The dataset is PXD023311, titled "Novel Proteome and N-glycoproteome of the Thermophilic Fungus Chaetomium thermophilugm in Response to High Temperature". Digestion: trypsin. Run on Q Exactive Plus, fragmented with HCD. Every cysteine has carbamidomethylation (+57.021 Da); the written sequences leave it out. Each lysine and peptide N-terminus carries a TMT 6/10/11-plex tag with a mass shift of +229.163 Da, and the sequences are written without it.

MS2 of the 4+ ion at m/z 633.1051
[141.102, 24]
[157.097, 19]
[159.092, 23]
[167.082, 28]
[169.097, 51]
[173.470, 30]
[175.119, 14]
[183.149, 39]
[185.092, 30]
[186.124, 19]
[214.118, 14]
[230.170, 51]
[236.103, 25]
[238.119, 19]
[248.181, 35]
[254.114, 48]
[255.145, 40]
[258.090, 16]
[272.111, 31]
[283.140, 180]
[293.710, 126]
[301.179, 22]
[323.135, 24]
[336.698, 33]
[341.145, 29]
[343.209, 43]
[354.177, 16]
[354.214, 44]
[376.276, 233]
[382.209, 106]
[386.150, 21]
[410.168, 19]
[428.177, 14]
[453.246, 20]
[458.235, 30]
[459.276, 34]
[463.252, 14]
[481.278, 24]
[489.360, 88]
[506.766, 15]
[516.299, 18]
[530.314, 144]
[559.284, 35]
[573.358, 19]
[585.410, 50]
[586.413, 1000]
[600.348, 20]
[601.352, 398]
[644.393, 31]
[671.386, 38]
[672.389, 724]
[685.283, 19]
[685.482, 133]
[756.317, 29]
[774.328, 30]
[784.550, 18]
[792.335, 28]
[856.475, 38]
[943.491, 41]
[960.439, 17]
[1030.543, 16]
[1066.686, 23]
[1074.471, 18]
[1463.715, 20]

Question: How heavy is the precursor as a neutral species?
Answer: Neutral mass = 4 × (m/z − 1.00728) = 2528.391 Da.

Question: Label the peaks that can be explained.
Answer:
376.276: y1 +K
489.360: y2 +I
586.413: y3 +P
293.710: y3^2
685.482: y4 +V
784.550: y5 +V
1066.686: y8 +PAN
459.276: b3 +ASA
530.314: b4 +A
601.352: b5 +A
672.389: b6 +A
856.475: b8 +PS
1030.543: b10 +SS
1463.715: b15
573.358: a5
644.393: a6
141.102: internal-AP-CO
157.097: internal-PS-CO
167.082: internal-PS-H2O
169.097: internal-AP
185.092: internal-PS
186.124: internal-NV-CO
214.118: internal-NV
283.140: internal-PAN
354.177: internal-APAN
382.209: internal-PANV
481.278: internal-PANVV
230.170: cleaved tag

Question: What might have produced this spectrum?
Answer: ASAAAAPSSSSSSTAPANVVPIK, 0.99

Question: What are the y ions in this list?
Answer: y1, y2, y3, y4, y5 and y8.